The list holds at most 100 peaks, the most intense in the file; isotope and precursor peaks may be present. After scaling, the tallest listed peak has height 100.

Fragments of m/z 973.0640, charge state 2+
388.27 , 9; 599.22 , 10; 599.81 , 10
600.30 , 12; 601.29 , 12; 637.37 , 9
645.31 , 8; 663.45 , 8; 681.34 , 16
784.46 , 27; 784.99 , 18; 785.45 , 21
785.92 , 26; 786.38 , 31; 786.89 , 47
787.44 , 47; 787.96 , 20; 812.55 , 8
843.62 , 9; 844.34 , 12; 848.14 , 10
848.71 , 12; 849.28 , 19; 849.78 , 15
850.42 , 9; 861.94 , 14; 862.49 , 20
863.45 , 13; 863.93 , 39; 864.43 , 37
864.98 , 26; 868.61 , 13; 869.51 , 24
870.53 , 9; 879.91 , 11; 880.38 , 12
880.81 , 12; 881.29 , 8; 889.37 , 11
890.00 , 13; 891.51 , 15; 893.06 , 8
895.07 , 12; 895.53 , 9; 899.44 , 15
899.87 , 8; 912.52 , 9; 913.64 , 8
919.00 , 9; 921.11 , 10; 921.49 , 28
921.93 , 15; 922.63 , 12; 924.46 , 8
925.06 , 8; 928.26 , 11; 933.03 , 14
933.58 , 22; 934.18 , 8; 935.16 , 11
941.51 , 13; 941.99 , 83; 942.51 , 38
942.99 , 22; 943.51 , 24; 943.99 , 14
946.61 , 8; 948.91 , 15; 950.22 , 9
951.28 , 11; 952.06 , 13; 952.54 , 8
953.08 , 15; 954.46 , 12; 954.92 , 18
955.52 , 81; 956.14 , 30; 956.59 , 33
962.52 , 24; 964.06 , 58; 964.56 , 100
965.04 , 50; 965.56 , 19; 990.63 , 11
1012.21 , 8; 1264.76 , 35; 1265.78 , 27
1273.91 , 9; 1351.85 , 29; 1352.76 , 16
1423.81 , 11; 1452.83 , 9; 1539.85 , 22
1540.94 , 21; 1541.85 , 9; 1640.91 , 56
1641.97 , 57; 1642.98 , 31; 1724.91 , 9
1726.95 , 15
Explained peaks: [(955.52, "y5"), (964.06, "precursor-18(2+)"), (1264.76, "y8"), (1351.85, "y9"), (1265.78, "y8 isotope"), (1539.85, "y11"), (1540.94, "y11 isotope"), (681.34, "b4"), (1352.76, "y9 isotope"), (891.51, "b6"), (990.63, "b7"), (1452.83, "y10"), (663.45, "b4-18")]
Putative IDs:
#1 (+304.21)-TSTSPIVK(+304.21)SFNR, fairly confident, 90%
Modifications: an iTRAQ 8-plex tag on the N-terminus and an iTRAQ 8-plex tag on K8
Chemical formula: C72[13C]14H145N23[15N]2O25
Calculated mass: 1944.1254 Da
Mass error: -6.1 ppm
Bond coverage: 6 of 11
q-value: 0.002
Precursor neutral mass: 1944.113 Da

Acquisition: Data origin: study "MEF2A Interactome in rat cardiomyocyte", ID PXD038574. The sample derives from Rattus norvegicus. Recorded for this sample: strain: Sprague Dawley; material: primary neonatal cardiomyocytes; treatment: anti-Flag immunoprecipitation; medium: DMEM/F12 with 10% fetal bovine serum; mixed conditions: 3 Flag-MEF2A transfected and 3 non-transfected control IPs. Digestion of the proteins employed trypsin. Fragmentation was carried out by CID, with Orbitrap Fusion as the instrument. The fragment scans are low resolution (about ±0.5 m/z).